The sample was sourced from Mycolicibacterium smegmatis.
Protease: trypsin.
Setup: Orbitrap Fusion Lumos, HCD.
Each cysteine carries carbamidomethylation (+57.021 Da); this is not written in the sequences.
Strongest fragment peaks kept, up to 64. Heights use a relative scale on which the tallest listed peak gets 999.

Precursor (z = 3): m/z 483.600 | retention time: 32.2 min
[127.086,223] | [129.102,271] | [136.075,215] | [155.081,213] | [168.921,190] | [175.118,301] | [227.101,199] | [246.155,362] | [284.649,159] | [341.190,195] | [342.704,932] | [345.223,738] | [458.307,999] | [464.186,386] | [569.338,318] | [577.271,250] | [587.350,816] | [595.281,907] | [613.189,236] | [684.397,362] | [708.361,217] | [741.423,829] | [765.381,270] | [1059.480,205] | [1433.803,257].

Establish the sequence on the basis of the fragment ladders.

The 3+ precursor ion, m/z 483.600, has neutral mass 1447.778 Da.

Reading the y ions from the C-terminus, with water plus a proton (19.018) as the start:
y1 175.118: +156.100 = R
y2 246.155: +71.037 = A
y3 345.223: +99.068 = V
y4 458.307: +113.084 = L/I
y5 587.350: +129.043 = E
y6 684.397: +97.047 = P
y7 741.423: +57.026 = G
Spacing between the final y ion and MH+: 707.36 = a gap that this step does not resolve

Reading the b ions from the N-terminus, with a proton (1.007) as the start:
b? 595.281: +594.274 = a gap that this step does not resolve
b? 708.361: +113.080 = L/I
b? 765.381: +57.020 = G

That gives [gap 594.274]LGPELVAR; these steps do not settle the rest. Read L as L or I.

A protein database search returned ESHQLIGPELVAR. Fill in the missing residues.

- ESHQL: calculated 594.276, observed 594.274
Total: 1447.778 Da calculated, 1447.778 Da from the precursor.

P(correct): 0.99
Peak identities: 175.12 = y1+; 246.16 = y2+; 345.22 = y3+; 458.31 = y4+; 587.35 = y5+; 684.40 = y6+; 342.70 = y6++; 741.42 = y7+; 595.28 = b5+; 708.36 = b6+; 765.38 = b7+; 569.34 = y5-H2O+; 464.19 = b4-H2O+; 577.27 = b5-H2O+; 127.09 = int. GP-CO; 155.08 = int. GP; 227.10 = int. PE